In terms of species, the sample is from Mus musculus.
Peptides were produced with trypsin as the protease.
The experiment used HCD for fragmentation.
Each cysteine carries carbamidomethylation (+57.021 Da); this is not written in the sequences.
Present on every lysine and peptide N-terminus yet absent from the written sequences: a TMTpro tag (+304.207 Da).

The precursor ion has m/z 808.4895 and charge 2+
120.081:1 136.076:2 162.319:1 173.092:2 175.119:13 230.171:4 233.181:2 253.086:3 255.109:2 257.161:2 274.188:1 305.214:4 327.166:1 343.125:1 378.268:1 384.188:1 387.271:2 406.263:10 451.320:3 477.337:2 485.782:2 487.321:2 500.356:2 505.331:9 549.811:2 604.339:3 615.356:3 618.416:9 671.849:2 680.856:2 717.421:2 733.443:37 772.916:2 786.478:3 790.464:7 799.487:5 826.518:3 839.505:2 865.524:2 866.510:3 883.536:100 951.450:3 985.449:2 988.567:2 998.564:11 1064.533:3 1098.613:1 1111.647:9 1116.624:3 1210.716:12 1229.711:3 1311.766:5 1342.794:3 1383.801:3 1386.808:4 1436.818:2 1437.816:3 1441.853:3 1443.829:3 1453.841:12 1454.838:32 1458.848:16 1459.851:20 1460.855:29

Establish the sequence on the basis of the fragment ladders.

From precursor m/z 808.4895 and charge 2+, the neutral mass comes to 1614.964 Da.

In the y series, reading runs from the C-terminus and begins at water plus a proton (19.018):
y1 175.119: +156.101 = R
y2 274.188: +99.069 = V
y3 387.271: +113.083 = L/I
y4 500.356: +113.085 = L/I
y? 826.518: +326.162 = a gap (residues unknown)
y? 883.536: +57.018 = G
y? 998.564: +115.028 = D
y? 1111.647: +113.083 = L/I
y? 1210.716: +99.069 = V
Subtracting the last y ion from MH+: 405.26 = T with the terminal +304.21

Beginning at a proton (1.007), read the b ions from the N-terminus:
b1 406.263: +405.256 = T with the terminal +304.21
b2 505.331: +99.068 = V
b3 618.416: +113.085 = L/I
b4 733.443: +115.027 = D
b5 790.464: +57.021 = G
b7 988.567: +198.103 = possibly P + T (order not shown)
b8 1116.624: +128.057 = Q
b9 1229.711: +113.087 = L/I
b10 1342.794: +113.083 = L/I
b11 1441.853: +99.059 = V
From the last b ion to the whole peptide (MH+, less water): 156.11 = R

Partial sequence: TVLDG<198.103>QLLVR. I and L are not distinguished.

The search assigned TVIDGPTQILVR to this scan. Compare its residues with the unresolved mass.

The gap of 198.103 is PT, calculated 198.100.
The peptide's calculated mass is 1614.963 Da.

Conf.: 0.99
Peak assignments:
- y1, 175.119
- y2, 274.188
- y3, 387.271
- y4, 500.356
- y7, 826.518
- y8, 883.536
- y9, 998.564
- y10, 1111.647
- y11, 1210.716
- b1, 406.263
- b2, 505.331
- b3, 618.416
- b4, 733.443
- b5, 790.464
- b7, 988.567
- b8, 1116.624
- b9, 1229.711
- b10, 1342.794
- b11, 1441.853
- y2-NH3, 257.161
- y8-H2O, 865.524
- y8-NH3, 866.510
- b2-H2O, 487.321
- b8-H2O, 1098.613
- a1, 378.268
- a2, 477.337
- precursor-H2O(2+), 799.487
- internal-PTQ, 327.166
- internal-GPTQ, 384.188
- tag ion, 305.214